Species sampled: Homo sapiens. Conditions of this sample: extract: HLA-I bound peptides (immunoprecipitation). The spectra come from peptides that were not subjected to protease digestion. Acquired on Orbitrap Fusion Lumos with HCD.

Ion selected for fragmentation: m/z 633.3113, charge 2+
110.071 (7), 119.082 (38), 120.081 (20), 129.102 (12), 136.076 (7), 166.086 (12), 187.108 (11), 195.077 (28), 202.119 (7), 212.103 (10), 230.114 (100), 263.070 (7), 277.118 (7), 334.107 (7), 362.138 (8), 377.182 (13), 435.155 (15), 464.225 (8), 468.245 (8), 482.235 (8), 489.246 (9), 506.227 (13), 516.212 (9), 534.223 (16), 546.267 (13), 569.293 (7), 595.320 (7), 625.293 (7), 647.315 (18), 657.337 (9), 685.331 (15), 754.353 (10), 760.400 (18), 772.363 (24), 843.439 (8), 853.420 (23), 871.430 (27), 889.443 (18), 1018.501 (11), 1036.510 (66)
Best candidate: TQFELTGHSVF (very strong)
Modified residues: none
Molecular formula: C58H84N14O18
Theoretical neutral mass: 1264.6088 Da
Precursor mass error: -0.6 ppm
Matched intensity: 58%
Cleavages seen: 7 of 10
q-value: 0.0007
Protein: Hypoxia-inducible factor 1-alpha (HIF1A, Q16665)
Position in protein: 123-133
Protein's organism: Homo sapiens
Stretches of unproven order: T1-Q2, H8-V10
Assignments: b2 = 230.11 | y9 = 1036.51 | y8-H2O = 871.43 | imm. F = 120.08 | y7 = 760.40 | y8 = 889.44 | y6 = 647.32 | y5 = 546.27 | b3 = 377.18 | b4 = 506.23 | y1 = 166.09 | y9-H2O = 1018.50 | internal SV = 187.11 | b2-H2O = 212.10 | y4 = 489.25 | a2 = 202.12 | internal FE = 277.12 | imm. H = 110.07